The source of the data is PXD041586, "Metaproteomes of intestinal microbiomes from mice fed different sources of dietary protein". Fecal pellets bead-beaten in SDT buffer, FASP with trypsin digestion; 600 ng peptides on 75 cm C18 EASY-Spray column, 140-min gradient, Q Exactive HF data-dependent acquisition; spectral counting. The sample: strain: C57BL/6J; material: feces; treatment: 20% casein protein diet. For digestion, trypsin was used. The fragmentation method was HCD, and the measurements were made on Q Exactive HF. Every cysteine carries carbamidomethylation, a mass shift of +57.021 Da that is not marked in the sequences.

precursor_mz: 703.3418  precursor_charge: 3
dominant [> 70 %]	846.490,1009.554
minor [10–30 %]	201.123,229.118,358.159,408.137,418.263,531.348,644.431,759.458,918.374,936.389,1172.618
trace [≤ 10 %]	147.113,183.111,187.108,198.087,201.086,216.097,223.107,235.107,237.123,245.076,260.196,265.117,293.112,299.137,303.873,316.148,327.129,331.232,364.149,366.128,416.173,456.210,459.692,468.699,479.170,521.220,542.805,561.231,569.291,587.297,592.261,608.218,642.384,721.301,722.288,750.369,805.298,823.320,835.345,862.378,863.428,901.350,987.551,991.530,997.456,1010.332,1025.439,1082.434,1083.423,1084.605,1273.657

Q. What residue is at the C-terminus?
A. Lysine, K.

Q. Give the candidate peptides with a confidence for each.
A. IDEYAENTYYSDIISALK [very high]

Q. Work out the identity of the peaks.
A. 147.113 -> y1, 198.087 -> internal-NT-H2O, 201.086 -> internal-AE, 201.123 -> a2, 216.097 -> internal-NT, 229.118 -> b2, 235.107 -> internal-YA, 237.123 -> internal-TY-CO, 245.076 -> internal-DE, 260.196 -> y2, 265.117 -> internal-TY, 293.112 -> internal-EY, 316.148 -> internal-SDI, 331.232 -> y3, 358.159 -> b3, 364.149 -> internal-EYA, 366.128 -> internal-YSD, 408.137 -> internal-DEY, 416.173 -> internal-AENT, 418.263 -> y4, 521.220 -> b4, 531.348 -> y5, 592.261 -> b5, 644.431 -> y6, 721.301 -> b6, 750.369 -> y13-NH3^2, 759.458 -> y7, 835.345 -> b7, 846.490 -> y8, 918.374 -> b8-H2O, 936.389 -> b8, 1009.554 -> y9, 1082.434 -> b9-NH3, 1172.618 -> y10, 1273.657 -> y11

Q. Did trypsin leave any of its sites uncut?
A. No, none.

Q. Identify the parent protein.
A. Carbonic anhydrase 6 (Ca6, P18761, Mus musculus), residues 167 to 184; number of other genes with the same peptide: 1.